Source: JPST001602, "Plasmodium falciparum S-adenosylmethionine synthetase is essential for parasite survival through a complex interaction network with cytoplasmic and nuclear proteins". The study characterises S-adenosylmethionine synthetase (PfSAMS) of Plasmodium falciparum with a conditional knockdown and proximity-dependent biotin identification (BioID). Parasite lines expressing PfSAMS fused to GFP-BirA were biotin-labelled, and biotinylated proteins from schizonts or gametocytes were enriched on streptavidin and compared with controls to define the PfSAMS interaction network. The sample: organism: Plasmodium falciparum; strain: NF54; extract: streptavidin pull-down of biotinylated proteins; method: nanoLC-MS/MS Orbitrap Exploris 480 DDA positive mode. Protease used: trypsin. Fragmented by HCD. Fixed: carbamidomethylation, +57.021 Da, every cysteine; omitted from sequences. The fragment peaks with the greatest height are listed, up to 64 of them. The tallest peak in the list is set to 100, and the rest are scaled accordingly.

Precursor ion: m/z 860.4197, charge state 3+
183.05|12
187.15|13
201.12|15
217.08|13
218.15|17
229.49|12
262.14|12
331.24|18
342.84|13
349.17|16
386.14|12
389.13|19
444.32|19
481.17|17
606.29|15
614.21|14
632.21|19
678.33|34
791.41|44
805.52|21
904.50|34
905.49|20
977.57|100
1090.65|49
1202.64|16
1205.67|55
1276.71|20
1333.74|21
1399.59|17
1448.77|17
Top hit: GETINELHNMMEYLILSEISDK (confidence 0.90)
Modifications: none
Formula: C111H179N27O39S2
Monoisotopic mass: 2578.2295 Da
Explained intensity: 22%
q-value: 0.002
Neutral mass: 2578.237 Da
Peak identities:
* 791.41 = y7
* 678.33 = y6
* 904.50 = y8
* 1399.59 = b12
* 349.17 = y3
* 262.14 = y2